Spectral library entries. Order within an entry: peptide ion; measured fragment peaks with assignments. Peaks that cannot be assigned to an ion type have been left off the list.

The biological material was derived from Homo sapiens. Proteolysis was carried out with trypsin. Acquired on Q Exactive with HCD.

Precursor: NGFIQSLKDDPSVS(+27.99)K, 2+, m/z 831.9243
(319.14 1000) [b3]
(545.29 849) [y5]
(120.08 753) [imm F]
(172.07 357) [b2]
(129.10 283) [y1-H2O]
(262.14 253) [y2]
(1118.55 198) [b10]
(1103.56 185) [y10]
(244.13 134) [y2-H2O]
(903.44 120) [y8]
(1231.63 110) [y11]
(1214.60 110) [y11-NH3]
(147.11 105) [y1]
(660.32 101) [y6]
(432.23 93) [b4]
(291.14 89) [a3]
(1344.70 88) [y12]
(361.21 86) [y3]
(775.35 82) [y7]
(185.09 82) [internal-PS]
(1016.52 72) [y9]
(302.11 71) [b3-NH3]
(144.08 69) [a2]
(242.15 69) [internal-IQ]
(448.24 69) [y4]
(130.09 69) [y1-NH3]
(101.07 67) [imm Q]
(527.28 62) [y5-H2O]
(167.08 58) [internal-PS-H2O]
(359.16 51) [internal-KDD]
Posterior probability: 0.90

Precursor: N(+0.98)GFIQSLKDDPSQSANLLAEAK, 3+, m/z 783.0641
(120.08 1000) [imm F]
(320.12 414) [b3]
(129.10 310) [y1-H2O]
(218.15 142) [y2]
(418.23 133) [y4]
(916.51 110) [y9]
(329.18 96) [y3-H2O]
(531.31 90) [y5]
(101.07 88) [imm Q]
(1228.65 72) [y12]
(1119.53 71) [b10]
(147.11 65) [y1]
(829.48 61) [y8]
(758.44 60) [y7]
(359.16 59) [internal-KDD]
(347.19 58) [y3]
(242.15 56) [internal-IQ]
(644.40 50) [y6]
(200.14 49) [y2-H2O]
(292.13 48) [a3]
(433.21 46) [b4]
(130.09 43) [y1-NH3]
(216.10 42) [internal-QS]
(173.06 40) [b2]
(949.48 38) [y18-NH3(2+)]
(198.09 31) [internal-QS-H2O]
(1044.57 30) [y10]
(273.12 30) [internal-SAN]
Posterior probability: 0.98

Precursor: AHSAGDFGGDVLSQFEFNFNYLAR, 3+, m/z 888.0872
(120.08 1000) [imm F]
(915.36 473) [b10]
(1044.53 402) [y8]
(1014.43 381) [b11]
(1173.57 338) [y9]
(1320.64 334) [y10]
(110.07 308) [imm H]
(175.12 271) [y1]
(209.10 260) [b2]
(897.46 243) [y7]
(136.08 239) [imm Y]
(216.10 189) [internal-SQ]
(246.16 184) [y2]
(783.42 182) [y6]
(101.07 178) [imm Q]
(636.35 168) [y5]
(1535.74 159) [y12]
(1127.51 157) [b12]
(539.22 138) [b6]
(359.24 123) [y3]
(277.12 107) [internal-FE]
(102.06 99) [imm E]
(458.18 96) [b10(2+)]
(230.08 92) [internal-GGD]
(262.12 89) [internal-FN]
(1156.54 89) [y9-NH3]
(743.31 86) [b8]
(296.13 81) [b3]
(320.12 80) [internal-GDF]
(522.31 80) [y4]
(686.29 79) [b7]
(996.41 73) [b11-H2O]
(507.72 72) [b11(2+)]
Posterior probability: 0.99

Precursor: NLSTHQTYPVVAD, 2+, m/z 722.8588
(110.07 1000) [imm H]
(945.44 874) [b8]
(136.08 669) [imm Y]
(197.13 640) [internal-PV]
(205.08 625) [y2]
(169.13 595) [internal-PV-CO]
(171.11 581) [internal-VA]
(927.43 511) [b8-H2O]
(200.14 495) [a2]
(782.38 395) [b7]
(1141.56 377) [b10]
(143.12 363) [internal-VA-CO]
(681.33 296) [b6]
(296.20 263) [internal-PVV]
(134.04 262) [y1]
(521.75 243) [b9(2+)]
(228.13 235) [b2]
(101.07 204) [imm Q]
(917.45 202) [a8]
(553.28 160) [b5]
(464.22 146) [b8-H2O(2+)]
Posterior probability: 0.99